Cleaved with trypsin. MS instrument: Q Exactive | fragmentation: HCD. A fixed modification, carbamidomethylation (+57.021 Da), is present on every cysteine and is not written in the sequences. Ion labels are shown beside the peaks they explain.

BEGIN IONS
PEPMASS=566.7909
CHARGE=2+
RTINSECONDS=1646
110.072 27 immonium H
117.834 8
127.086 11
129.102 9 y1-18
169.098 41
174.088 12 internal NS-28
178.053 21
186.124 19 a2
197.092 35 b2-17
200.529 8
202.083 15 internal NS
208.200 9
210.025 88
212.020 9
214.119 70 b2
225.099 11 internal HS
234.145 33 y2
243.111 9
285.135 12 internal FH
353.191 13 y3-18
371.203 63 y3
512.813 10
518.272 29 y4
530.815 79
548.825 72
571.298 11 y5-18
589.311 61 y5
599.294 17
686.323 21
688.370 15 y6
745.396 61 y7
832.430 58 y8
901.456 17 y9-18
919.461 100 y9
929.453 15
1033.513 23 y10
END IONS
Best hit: VNSSGVAFHSK
Conf.: 0.99
Could also be: none
Modified residues: none | Mass error: -0.0 ppm | Intensity explained: 62% | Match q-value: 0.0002 | Measured neutral mass: 1131.567 Da